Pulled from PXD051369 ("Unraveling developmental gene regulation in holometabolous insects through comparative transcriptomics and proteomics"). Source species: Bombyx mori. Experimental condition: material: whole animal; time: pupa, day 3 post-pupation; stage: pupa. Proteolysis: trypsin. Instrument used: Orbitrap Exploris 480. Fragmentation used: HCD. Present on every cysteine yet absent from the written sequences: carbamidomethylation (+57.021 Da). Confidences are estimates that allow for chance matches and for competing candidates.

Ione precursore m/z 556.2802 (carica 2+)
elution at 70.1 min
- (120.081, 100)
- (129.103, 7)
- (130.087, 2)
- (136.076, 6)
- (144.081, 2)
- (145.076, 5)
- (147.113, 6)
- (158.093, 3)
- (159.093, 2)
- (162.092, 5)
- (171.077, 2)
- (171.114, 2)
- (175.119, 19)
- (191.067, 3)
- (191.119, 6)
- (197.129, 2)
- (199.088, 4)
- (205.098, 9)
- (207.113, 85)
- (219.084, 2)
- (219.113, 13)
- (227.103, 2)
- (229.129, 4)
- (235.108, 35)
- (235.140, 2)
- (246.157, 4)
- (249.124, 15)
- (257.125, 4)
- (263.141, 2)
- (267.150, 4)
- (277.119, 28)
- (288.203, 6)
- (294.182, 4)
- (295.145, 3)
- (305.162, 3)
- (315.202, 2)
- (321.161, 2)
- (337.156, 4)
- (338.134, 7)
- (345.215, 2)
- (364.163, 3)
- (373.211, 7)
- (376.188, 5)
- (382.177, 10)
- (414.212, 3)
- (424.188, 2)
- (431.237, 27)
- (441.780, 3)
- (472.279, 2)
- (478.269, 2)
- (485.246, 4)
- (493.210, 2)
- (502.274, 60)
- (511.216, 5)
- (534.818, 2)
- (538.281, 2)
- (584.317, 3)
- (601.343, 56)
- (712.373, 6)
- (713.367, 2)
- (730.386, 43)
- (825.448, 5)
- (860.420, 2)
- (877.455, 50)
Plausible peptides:
  SFFEVAGQAR - very strong, 99%
Theoretical neutral mass: 1110.5458 Da
Precursor error: +0.0 ppm
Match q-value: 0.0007
Fragment assignments: 120.081 [immonium F] | 207.113 [a2+] | 502.274 [y5+] | 601.343 [y6+] | 877.455 [y8+] | 730.386 [y7+] | 235.108 [b2+] | 277.119 [internal FE] | 431.237 [y4+] | 175.119 [y1+] | 249.124 [internal FE-CO] | 382.177 [b3+] | 712.373 [y7-H2O+] | 376.188 [internal FEV] | 511.216 [b4+] | 257.125 [internal AGQ] | 267.150 [internal FF-CO] | 485.246 [y5-NH3+] | 246.157 [y2+] | 229.129 [y2-NH3+] | 158.093 [y1-NH3+] | 414.212 [y4-NH3+] | 295.145 [internal FF] | 584.317 [y6-NH3+] | 364.163 [b3-H2O+] | 171.114 [internal VA] | 860.420 [y8-NH3+] | 493.210 [b4-H2O+] | 424.188 [internal FFE]